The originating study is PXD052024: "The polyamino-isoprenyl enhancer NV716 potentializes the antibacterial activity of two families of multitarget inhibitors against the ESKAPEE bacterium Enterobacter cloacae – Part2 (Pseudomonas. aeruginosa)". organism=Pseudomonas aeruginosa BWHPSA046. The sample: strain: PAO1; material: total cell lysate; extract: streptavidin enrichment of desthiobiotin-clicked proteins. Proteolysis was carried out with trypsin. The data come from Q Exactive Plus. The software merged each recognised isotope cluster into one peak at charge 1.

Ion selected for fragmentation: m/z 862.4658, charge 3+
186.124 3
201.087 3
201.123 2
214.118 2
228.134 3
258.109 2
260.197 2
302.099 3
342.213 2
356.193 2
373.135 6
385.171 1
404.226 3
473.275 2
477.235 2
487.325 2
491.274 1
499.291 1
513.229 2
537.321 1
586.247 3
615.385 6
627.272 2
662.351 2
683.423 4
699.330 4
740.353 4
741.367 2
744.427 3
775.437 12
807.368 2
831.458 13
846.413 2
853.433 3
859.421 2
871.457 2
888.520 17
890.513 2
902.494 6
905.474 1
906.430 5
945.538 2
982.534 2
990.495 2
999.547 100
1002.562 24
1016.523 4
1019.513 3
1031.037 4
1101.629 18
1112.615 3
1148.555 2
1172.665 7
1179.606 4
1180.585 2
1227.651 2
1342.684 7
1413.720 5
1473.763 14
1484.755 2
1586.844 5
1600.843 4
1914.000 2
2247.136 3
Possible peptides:
* (+57.02)-KLAEYLIGGVAADDLPASEGANILK 65%
* K(+57.02)LAEYLIGGVAADDLPASEGANILK 15%
* KLAE(+57.02)YLIGGVAADDLPASEGANILK 5%
Source protein: Arginine deiminase (arcA, P13981)
Observed mass: 2584.376 Da
Marked peaks, taking the likeliest candidate:
y2 +LK 260.197
y4 +NI 487.325
y6 +GA 615.385
y7 +E 744.427
y8 +S 831.458
y9 +A 902.494
y10 +P 999.547
y12 +DL 1227.651
y13 +D 1342.684
y14 +A 1413.720
y15 +A 1484.755
b1 +(+57.02)-K 186.124
b4 +LAE 499.291
b5 +Y 662.351
b6 +L 775.437
b7 +I 888.520
b8 +G 945.538
b8++ 473.275
b9 +G 1002.562
b10 +V 1101.629
b11 +A 1172.665
b14 +ADD 1473.763
b15 +L 1586.844
y10-H2O++ 491.274
AE internal 201.087
GGV internal 214.118
NI internal 228.134
AAD internal 258.109
ADD internal 302.099
GANI internal 356.193
AADD internal 373.135
PASE internal 385.171
LAEY internal 477.235
PASEGA internal 513.229